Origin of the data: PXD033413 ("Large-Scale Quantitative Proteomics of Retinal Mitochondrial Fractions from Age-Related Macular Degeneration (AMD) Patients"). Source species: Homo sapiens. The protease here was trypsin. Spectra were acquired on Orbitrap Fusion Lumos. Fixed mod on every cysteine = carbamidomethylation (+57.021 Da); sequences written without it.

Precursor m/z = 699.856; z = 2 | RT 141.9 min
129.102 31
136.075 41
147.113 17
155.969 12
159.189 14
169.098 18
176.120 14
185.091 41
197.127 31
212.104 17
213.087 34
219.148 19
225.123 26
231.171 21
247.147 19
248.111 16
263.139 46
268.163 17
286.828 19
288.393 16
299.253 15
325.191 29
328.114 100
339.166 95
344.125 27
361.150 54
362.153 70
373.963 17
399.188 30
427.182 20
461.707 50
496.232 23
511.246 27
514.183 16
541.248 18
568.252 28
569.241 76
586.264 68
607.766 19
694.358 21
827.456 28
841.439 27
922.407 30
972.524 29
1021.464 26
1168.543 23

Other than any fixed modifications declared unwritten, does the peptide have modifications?
No, none to report.

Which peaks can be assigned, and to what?
185.09: a2
213.09: b2
231.17: y2
328.11: b3
399.19: a4
427.18: b4
461.71: b8^2
496.23: internal-NMLH
511.25: b9^2
922.41: b8
972.52: y8
1168.54: b10

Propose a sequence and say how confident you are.
DPDVNMLHVFVL
Estimated confidence: 0.99